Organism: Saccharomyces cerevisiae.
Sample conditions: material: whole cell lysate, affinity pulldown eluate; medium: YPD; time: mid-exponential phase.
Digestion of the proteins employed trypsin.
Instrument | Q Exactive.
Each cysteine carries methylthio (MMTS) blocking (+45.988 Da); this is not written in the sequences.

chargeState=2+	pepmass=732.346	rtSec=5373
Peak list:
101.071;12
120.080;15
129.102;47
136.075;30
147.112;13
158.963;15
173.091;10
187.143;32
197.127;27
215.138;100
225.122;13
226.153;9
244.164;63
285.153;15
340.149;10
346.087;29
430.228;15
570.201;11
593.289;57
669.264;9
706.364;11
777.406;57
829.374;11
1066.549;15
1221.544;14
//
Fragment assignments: 147.112: y1, 244.164: y2, 430.228: y4, 593.289: y5, 706.364: y6, 777.406: y7, 1221.544: y11, 129.102: y1-H2O, 226.153: y2-H2O, 225.122: b2-H2O, 340.149: b3-H2O, 570.201: b5-H2O, 669.264: b6-H2O, 215.138: a2, 346.087: int(DDD), 136.075: immonium Y
Putative IDs:
* EIDDDVAIYGEPK (firm)
Modified residues: none
Molecular formula: C64H98N14O25
Cleavages seen: 7 of 12
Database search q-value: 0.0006
Protein's organism: Saccharomyces cerevisiae
Neutral mass: 1462.677 Da